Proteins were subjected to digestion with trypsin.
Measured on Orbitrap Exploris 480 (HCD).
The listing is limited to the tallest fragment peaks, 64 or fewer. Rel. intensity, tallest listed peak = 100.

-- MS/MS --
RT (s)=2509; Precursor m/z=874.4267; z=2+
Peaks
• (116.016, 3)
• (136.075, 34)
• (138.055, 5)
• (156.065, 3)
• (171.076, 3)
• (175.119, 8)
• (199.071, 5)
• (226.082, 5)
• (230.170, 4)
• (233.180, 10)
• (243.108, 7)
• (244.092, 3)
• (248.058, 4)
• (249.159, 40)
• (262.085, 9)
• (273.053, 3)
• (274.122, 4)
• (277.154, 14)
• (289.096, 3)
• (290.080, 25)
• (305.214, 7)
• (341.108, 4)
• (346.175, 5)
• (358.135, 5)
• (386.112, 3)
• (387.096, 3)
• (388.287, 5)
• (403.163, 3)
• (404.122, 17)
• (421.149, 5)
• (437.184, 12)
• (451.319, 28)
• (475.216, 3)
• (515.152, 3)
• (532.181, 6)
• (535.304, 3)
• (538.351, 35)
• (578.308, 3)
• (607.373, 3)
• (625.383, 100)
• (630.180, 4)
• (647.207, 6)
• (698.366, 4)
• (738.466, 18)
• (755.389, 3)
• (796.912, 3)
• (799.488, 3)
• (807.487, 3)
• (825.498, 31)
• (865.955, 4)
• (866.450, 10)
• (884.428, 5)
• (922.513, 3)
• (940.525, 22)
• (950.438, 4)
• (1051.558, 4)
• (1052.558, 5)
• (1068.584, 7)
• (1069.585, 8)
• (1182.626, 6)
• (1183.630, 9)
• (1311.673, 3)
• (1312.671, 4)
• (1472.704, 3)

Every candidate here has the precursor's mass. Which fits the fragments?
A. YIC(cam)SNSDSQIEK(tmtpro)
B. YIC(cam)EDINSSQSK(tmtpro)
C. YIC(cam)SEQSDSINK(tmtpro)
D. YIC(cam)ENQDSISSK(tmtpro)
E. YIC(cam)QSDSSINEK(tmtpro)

D, peptide YIC(cam)ENQDSISSK(tmtpro). Counting the matched b and y ions gives 4 for A, 6 for B, 4 for C, 11 for D and 6 for E.

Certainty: confident, 99%
Interpreted peaks: Imm-Y (136.075) | internal EN-H2O (226.082) | internal NQ (243.108) | internal EN (244.092) | a2 (249.159) | internal C(cam)E-CO (262.085) | internal IC(cam) (274.122) | b2 (277.154) | internal C(cam)E (290.080) | whole tag (305.214) | internal NQD (358.135) | internal C(cam)EN-H2O (386.112) | internal IC(cam)E (403.163) | internal C(cam)EN (404.122) | b3 (437.184) | y1 (451.319) | internal C(cam)ENQ (532.181) | y2 (538.351) | y3-H2O (607.373) | y3 (625.383) | y4 (738.466) | y5-H2O (807.487) | y5 (825.498) | y6-H2O (922.513) | y6 (940.525) | y7-NH3 (1051.558) | y7-NH3 M+1 (1052.558) | y7 (1068.584) | y7 M+1 (1069.585) | y8 (1182.626) | y9 (1311.673) | y9 M+1 (1312.671)